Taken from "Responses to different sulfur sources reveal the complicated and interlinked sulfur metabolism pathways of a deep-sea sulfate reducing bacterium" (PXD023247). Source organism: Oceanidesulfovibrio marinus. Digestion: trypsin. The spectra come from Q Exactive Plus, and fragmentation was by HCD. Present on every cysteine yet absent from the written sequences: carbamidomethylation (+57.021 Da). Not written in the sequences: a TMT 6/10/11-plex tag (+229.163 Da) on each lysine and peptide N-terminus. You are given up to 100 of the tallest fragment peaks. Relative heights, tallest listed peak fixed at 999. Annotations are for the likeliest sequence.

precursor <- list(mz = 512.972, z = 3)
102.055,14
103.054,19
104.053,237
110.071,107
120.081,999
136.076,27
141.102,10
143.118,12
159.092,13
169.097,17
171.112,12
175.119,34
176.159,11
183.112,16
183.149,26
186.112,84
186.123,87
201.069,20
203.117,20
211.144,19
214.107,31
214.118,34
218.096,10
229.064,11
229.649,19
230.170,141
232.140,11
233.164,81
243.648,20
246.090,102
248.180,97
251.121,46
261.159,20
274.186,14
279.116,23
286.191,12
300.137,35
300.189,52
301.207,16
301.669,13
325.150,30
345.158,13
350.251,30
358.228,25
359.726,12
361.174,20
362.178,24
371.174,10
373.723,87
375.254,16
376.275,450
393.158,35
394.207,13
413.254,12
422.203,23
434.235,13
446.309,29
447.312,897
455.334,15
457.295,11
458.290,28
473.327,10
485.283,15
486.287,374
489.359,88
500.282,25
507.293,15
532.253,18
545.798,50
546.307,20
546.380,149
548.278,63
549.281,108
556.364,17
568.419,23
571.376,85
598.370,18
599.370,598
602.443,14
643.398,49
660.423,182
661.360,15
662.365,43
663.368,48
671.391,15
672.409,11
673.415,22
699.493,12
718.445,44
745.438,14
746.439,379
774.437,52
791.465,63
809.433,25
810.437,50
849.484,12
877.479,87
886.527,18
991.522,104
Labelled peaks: 120.081 (imm F), 447.312 (y2), 599.370 (b4), 376.275 (y1), 746.439 (b5), 486.287 (b3), 104.053 (imm M), 660.423 (y4), 546.380 (y3), 230.170 (cleaved tag), 991.522 (b7), 246.090 (int. MN), 186.123 (int. NV-CO), 877.479 (b6), 571.376 (a4), 233.164 (int. IF-CO), 791.465 (y5), 774.437 (y5-NH3), 643.398 (y4-NH3), 251.121 (int. FM-CO), 718.445 (a5), 393.158 (int. FMN), 214.118 (int. NV), 458.290 (a3), 358.228 (b2), 279.116 (int. FM), 261.159 (int. IF), 301.207 (b1), 507.293 (prec-NH3 3+), 345.158 (int. MNV), 171.112 (int. VA), 849.484 (a6), 143.118 (int. VA-CO), 218.096 (int. MN-CO)
Possible identities:
  AGQIFMNVAK (99%)
Theoretical neutral mass: 1535.8900 Da
Cleavages seen: 9 of 9
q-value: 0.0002
Protein: C4-dicarboxylate ABC transporter substrate-binding protein (DQK91_02430, A0A6P1ZLW4)
Position in protein: 45-54
Precursor neutral mass: 1535.894 Da